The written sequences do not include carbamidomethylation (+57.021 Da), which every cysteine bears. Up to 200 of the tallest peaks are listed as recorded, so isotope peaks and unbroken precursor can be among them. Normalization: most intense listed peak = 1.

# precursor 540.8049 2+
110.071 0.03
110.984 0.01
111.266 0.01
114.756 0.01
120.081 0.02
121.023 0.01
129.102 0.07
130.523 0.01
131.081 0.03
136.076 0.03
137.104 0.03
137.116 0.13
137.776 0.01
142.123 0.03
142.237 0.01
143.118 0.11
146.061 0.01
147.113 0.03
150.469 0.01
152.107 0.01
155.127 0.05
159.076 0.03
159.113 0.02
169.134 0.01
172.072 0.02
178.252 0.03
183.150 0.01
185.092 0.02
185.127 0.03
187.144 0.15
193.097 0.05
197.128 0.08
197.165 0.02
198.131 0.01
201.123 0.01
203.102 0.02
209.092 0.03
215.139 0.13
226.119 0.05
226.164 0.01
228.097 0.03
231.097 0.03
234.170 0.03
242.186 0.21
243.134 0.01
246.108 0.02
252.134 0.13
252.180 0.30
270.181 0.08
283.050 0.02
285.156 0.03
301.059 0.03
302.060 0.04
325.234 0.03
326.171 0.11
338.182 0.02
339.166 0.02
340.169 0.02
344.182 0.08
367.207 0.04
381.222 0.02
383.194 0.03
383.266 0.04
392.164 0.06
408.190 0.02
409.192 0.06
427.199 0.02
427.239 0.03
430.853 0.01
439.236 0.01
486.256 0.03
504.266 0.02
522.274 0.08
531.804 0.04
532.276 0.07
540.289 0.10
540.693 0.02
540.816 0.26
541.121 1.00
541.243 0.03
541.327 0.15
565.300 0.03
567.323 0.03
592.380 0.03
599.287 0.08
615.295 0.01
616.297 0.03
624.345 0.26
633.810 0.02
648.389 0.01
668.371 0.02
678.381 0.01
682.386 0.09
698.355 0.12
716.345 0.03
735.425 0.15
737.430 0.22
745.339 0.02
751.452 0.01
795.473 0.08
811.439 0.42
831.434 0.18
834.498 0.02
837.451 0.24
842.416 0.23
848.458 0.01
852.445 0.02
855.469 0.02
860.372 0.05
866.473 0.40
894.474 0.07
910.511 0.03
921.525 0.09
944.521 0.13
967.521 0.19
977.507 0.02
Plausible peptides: {"LTELGTVDPK[Label:13C(6)15N(2)]": "99%"}
Mods: a heavy SILAC label on K10
Error: -0.1 ppm
Matched intensity: 28%
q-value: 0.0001
Source protein: Ras GTPase-activating-like protein IQGAP1 (IQGAP1, P46940)
Position in protein: 1466-1475
Species: Homo sapiens
Measured neutral mass: 1079.595 Da
Fragment annotation:
137.116  y1-H2O
155.127  y1
187.144  a2
197.128  b2-H2O
198.131  b2-H2O iso1
215.139  b2
234.170  y2-H2O
252.180  y2
326.171  b3-H2O
344.182  b3
367.207  y3
531.804  precursor-H2O 2+
567.323  y5
624.345  y6
737.430  y7
848.458  y8-H2O
866.473  y8
967.521  y9

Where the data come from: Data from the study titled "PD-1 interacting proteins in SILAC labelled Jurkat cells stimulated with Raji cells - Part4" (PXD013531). The sample derives from Homo sapiens. Sample details: strain: Jurkat T cells with heavy-labelled Raji B cells; material: PD-1-OST affinity-purified complexes from cell lysate; extract: Strep-Tactin affinity purification. Digest: trypsin. The spectra were recorded on Orbitrap Fusion Lumos. Charge deconvolution was applied to those fragments whose charge was readable.